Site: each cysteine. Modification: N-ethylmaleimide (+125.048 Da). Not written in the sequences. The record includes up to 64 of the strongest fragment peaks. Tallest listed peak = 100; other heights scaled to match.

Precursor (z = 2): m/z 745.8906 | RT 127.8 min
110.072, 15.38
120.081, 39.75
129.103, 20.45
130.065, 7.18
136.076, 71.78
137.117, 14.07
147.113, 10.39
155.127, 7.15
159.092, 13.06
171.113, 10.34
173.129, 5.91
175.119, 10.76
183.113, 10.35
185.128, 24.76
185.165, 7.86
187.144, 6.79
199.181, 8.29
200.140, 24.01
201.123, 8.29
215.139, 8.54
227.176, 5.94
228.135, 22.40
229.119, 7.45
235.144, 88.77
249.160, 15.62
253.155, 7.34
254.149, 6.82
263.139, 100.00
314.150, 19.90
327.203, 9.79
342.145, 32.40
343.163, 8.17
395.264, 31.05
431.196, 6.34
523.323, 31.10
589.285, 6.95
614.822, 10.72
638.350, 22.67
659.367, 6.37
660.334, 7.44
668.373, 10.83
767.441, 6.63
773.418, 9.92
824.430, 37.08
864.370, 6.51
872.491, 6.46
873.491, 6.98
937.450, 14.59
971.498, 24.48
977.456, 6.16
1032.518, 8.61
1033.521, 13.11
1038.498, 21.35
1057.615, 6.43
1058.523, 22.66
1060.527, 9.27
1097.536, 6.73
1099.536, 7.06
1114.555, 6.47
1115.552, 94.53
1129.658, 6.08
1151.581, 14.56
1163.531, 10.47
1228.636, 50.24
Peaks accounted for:
263.139  b2
1115.552  y9
235.144  a2
136.076  Y immonium
1228.636  y10
120.081  F immonium
824.430  y6
523.323  y4
395.264  y3
185.128  y1
971.498  y7
638.350  y5
1058.523  y8
159.092  W immonium
614.822  y10²⁺
171.113  int(IG)
1097.536  y9-H2O
Ranked matches:
- VYIGSFWDQPLR[Label:13C(6)15N(4)]: 99%
Elemental formula: C65[13C]6H101N13[15N]4O18
Theoretical neutral mass: 1489.7593 Da
Precursor mass error: +4.9 ppm
Explained intensity: 58%
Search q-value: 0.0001
Protein match: AT21416p (Past1, Q8T8W3)
Species: Drosophila melanogaster
Observed mass: 1489.767 Da
Residues whose order the peaks leave open: V1-Y2, P10-L11

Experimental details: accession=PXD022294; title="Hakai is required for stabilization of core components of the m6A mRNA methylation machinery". Species of origin: Drosophila melanogaster. The sample: strain: S2R+; material: cells; silac mix: Hakai knockdown (heavy) vs lacZ control knockdown (light), forward. Proteins were cut into peptides with trypsin. The mass spectrometer used was Q Exactive Plus, with HCD as the fragmentation method.